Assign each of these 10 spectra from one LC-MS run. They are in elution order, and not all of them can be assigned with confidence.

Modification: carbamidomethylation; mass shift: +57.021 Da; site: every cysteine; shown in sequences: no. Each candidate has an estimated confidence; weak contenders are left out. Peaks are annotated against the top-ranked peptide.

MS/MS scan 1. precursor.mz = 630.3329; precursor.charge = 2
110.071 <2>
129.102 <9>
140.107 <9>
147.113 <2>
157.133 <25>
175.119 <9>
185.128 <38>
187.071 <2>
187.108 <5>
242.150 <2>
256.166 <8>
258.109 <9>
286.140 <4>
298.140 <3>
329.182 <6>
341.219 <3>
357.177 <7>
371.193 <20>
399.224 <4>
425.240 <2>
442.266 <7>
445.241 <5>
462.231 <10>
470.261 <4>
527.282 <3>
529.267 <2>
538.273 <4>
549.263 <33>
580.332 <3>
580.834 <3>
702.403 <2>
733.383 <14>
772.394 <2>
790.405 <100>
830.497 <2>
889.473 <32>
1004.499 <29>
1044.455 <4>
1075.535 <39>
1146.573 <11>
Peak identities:
175.119  y(1) +R
462.231  y(4) +GTE
549.263  y(5) +S
733.383  y(6) +K(prop)
790.405  y(7) +G
889.473  y(8) +V
445.241  y(8)^2
1004.499  y(9) +D
1075.535  y(10) +A
538.273  y(10)^2
1146.573  y(11) +A
185.128  b(2) +LA
256.166  b(3) +A
371.193  b(4) +D
470.261  b(5) +V
527.282  b(6) +G
772.394  y(7)-H2O
529.267  y(10)-H2O^2
157.133  a(2)
442.266  a(5)
187.071  int(AD)
242.150  int(GK(prop))
258.109  int(AAD)
286.140  int(ADV)
329.182  int(GK(prop)S)
341.219  int(VGK(prop))
357.177  int(AADV)
Possible identities:
1) LAADVGK(prop)SGTER (90%)
Formula: C52H90N16O20
Precursor error: -0.4 ppm

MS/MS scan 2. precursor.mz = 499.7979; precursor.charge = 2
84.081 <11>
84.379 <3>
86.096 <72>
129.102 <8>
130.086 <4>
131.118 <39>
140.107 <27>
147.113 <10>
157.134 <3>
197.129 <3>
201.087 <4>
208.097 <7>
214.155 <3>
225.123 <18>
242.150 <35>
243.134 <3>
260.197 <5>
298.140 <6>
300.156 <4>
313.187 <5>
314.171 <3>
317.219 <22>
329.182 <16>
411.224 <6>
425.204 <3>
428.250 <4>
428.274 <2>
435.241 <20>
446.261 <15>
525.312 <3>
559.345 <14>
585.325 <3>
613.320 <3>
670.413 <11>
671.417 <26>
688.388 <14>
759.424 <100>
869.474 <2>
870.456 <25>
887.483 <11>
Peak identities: -
Possible identities: no peptide assigned

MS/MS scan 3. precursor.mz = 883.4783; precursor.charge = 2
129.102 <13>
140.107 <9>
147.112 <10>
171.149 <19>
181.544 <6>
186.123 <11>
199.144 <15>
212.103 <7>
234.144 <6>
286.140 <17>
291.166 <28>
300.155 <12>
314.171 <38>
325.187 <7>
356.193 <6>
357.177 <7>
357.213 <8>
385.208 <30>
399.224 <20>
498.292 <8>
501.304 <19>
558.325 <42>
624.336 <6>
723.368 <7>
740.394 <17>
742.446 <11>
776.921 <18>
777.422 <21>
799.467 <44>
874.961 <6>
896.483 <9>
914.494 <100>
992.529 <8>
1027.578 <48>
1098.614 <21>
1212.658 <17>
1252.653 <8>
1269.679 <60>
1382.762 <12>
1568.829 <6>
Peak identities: -
Possible identities: no peptide assigned

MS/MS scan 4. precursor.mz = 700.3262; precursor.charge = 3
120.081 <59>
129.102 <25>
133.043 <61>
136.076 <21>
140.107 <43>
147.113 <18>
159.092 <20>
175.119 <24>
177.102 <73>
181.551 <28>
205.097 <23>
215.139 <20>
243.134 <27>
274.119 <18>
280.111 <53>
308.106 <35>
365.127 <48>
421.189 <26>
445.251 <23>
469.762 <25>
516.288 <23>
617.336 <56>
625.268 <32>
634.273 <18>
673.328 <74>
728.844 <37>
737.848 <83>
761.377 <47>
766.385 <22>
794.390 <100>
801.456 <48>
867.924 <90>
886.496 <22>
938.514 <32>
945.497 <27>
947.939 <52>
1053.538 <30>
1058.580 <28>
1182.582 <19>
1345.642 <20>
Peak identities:
175.119  y(1) +R
445.251  y(4) +AQA
516.288  y(5) +A
617.336  y(6) +T
801.456  y(7) +K(prop)
938.514  y(8) +H
469.762  y(8)^2
1053.538  y(9) +D
1182.582  y(10) +E
1345.642  y(11) +Y
673.328  y(11)^2
737.848  y(12)^2 +E
794.390  y(13)^2 +L
867.924  y(14)^2 +F
947.939  y(15)^2 +C
205.097  b(2) +GF
365.127  b(3) +C
728.844  y(12)-H2O^2
177.102  a(2)
215.139  int(LE-CO)
243.134  int(LE)
280.111  int(FC-CO)
308.106  int(FC)
421.189  int(CFL)
120.081  immonium F
133.043  immonium C(cam)
136.076  immonium Y
Possible identities:
1) GFCFLEYEDHK(prop)TAAQAR (90%)
Formula: C93H135N25O29S
Precursor error: -0.5 ppm

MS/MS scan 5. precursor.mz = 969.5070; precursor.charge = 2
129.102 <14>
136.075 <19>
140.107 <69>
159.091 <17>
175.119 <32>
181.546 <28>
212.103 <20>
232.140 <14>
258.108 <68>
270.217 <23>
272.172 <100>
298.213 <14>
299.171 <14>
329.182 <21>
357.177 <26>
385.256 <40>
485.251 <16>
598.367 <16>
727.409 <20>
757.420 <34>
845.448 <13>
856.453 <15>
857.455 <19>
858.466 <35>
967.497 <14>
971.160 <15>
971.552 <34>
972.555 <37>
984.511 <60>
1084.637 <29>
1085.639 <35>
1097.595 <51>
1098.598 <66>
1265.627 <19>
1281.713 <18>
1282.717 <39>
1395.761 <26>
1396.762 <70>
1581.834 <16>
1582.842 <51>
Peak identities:
175.119  y(1) +R
272.172  y(2) +P
385.256  y(3) +I
598.367  y(5) +NV
727.409  y(6) +E
856.453  y(7) +E
984.511  y(8) +Q
1097.595  y(9) +I
1281.713  y(10) +K(prop)
1395.761  y(11) +N
1581.834  y(12) +W
258.108  b(3) +ADA
357.177  b(4) +V
329.182  a(4)
270.217  int(K(prop)I-CO)
298.213  int(K(prop)I)
299.171  int(NK(prop))
485.251  int(WNK(prop))
159.091  immonium W
1098.598  y(9) M+1
Possible identities:
1) ADAVWNK(prop)IQEENVIPR (90%)
Formula: C86H136N24O27
Precursor error: -0.6 ppm

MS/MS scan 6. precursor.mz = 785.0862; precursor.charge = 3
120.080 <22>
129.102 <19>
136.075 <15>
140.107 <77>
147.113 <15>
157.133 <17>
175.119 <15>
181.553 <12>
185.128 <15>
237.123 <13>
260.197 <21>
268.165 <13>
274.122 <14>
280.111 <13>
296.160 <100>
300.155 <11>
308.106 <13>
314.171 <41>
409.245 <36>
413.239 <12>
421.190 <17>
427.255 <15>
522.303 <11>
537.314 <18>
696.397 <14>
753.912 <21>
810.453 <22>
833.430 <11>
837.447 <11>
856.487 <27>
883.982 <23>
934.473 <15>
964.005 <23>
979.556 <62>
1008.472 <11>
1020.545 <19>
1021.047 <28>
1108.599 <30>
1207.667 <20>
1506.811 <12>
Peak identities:
147.113  y(1) +K
260.197  y(2) +I
979.556  y(9)
1108.599  y(10) +E
1207.667  y(11) +V
696.397  y(12)^2 +K(prop)
1506.811  y(13) +D
753.912  y(13)^2
810.453  y(14)^2 +L
883.982  y(15)^2 +F
964.005  y(16)^2 +C
1020.545  y(17)^2 +L
314.171  b(2) +EK(prop)
427.255  b(3) +L
129.102  y(1)-H2O
296.160  b(2)-H2O
409.245  b(3)-H2O
157.133  int(IA-CO)
185.128  int(IA)
274.122  int(LC)
280.111  int(CF-CO)
300.155  int(DK(prop))
308.106  int(CF)
413.239  int(LDK(prop))
421.190  int(LCF)
120.080  immonium F
1021.047  y(17)^2 M+1
Possible identities:
1) EK(prop)LCFLDK(prop)VEPHATIAEIK (90%)
Formula: C107H173N25O32S
Precursor error: -1.3 ppm

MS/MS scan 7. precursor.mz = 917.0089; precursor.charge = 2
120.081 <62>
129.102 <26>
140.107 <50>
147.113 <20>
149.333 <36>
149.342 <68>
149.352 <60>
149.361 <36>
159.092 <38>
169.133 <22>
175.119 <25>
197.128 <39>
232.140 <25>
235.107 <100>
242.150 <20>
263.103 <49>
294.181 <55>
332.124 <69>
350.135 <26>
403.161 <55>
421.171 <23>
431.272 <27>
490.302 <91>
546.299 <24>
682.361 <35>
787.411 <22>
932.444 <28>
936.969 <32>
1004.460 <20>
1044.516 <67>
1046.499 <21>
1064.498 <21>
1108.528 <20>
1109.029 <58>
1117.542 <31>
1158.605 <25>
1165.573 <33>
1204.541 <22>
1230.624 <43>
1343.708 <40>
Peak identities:
147.113  y(1) +K
294.181  y(2) +F
490.302  y(4) +PV
1004.460  b(7)
1117.542  b(8) +I
1230.624  b(9) +L
1343.708  b(10) +I
129.102  y(1)-H2O
120.081  immonium F
159.092  immonium W
Possible identities:
1) FYWGHK(prop)EILIPVFK (30%)

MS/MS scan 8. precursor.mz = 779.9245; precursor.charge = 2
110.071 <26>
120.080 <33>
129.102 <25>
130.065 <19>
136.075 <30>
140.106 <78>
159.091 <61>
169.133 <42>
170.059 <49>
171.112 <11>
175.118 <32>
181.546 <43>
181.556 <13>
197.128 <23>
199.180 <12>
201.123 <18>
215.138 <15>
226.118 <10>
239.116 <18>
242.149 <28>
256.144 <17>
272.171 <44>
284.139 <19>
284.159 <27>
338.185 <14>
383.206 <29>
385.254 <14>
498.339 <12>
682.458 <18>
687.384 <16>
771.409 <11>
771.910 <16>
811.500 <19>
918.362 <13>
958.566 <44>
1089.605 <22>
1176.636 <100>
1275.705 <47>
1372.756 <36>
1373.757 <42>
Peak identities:
175.118  y(1) +R
272.171  y(2) +P
385.254  y(3) +L
498.339  y(4) +L
682.458  y(5) +K(prop)
811.500  y(6) +E
958.566  y(7) +F
1089.605  y(8) +M
1176.636  y(9) +S
1275.705  y(10) +V
1372.756  y(11) +P
284.139  b(2) +WP
383.206  b(3) +V
256.144  a(2)
771.409  prec-NH3^2
169.133  int(PV-CO)
197.128  int(PV)
284.159  int(PVS)
120.080  immonium F
159.091  immonium W
771.910  prec-NH3^2 M+1
1373.757  y(11) M+1
Possible identities:
1) WPVSMFEK(prop)LLPR (90%)
Formula: C75H115N17O17S
Precursor error: -2.1 ppm

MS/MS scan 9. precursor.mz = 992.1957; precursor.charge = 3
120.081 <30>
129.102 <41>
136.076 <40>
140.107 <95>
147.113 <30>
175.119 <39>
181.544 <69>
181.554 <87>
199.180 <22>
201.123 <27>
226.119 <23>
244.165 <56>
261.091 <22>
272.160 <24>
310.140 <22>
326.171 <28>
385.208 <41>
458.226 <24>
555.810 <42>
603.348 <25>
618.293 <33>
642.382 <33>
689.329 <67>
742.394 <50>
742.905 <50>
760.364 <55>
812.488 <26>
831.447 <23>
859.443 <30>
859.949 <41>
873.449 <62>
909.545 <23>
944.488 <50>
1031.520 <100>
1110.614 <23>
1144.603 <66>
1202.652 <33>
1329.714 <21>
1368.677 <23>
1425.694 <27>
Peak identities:
147.113  y(1) +K
244.165  y(2) +P
618.293  y(5) +MNE
689.329  y(6) +A
760.364  y(7) +A
873.449  y(8) +I
944.488  y(9) +A
1031.520  y(10) +S
1144.603  y(11) +L
272.160  b(2) +K(prop)S
458.226  b(4) +GE
909.545  b(8)
1110.614  b(11) +GGS
555.810  b(11)^2
742.394  b(14)^2 +LME
859.443  b(16)^2 +YA
129.102  y(1)-H2O
603.348  b(12)-H2O^2
201.123  int(SL)
261.091  int(ME)
136.076  immonium Y
859.949  b(16)^2 M+1
Possible identities:
1) K(prop)SGEKPLLGGSLMEYAILSAIAAMNEPK (80%)
2) (prop)-KSGEKPLLGGSLMEYAILSAIAAMNEPK (5%)
The fragments leave the site open.

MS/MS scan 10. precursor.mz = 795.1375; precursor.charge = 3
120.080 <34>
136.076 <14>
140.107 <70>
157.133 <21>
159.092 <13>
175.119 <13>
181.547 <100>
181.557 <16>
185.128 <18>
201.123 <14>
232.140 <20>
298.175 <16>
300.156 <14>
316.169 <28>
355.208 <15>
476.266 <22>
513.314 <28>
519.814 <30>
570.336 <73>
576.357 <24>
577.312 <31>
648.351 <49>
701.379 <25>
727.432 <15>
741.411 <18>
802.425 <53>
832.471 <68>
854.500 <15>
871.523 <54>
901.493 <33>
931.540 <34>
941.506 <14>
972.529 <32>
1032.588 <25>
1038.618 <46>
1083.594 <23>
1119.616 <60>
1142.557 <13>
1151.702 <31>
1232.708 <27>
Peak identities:
175.119  y(1) +R
232.140  y(2) +G
476.266  y(4) +ML
577.312  y(5) +T
648.351  y(6) +A
832.471  y(7) +K(prop)
931.540  y(8) +V
1032.588  y(9) +T
1119.616  y(10) +S
1232.708  y(11) +L
741.411  b(7)
854.500  b(8) +L
1038.618  b(9) +K(prop)
519.814  b(9)^2
1151.702  b(10) +I
576.357  b(10)^2
316.169  y(6)-NH3^2
201.123  int(IS)
Possible identities:
1) IPTISTQLK(prop)ILSTVK(prop)ATMLGR (90%)
Formula: C107H191N27O31S
Precursor error: -0.6 ppm

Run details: Species listed for the study: Escherichia coli and Homo sapiens. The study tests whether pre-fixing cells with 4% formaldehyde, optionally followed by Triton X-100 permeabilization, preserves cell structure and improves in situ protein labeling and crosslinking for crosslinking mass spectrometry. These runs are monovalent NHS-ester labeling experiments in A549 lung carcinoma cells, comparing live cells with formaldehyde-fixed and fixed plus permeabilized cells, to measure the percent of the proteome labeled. The sample: strain: A549; material: cells; treatment: 4% formaldehyde fixation; dose: 1 mM labeling reagent; time: 30 min labeling; medium: Ham's F-12K with 10% FBS. The protease here was trypsin. Spectra from Orbitrap Eclipse, fragmentation method HCD.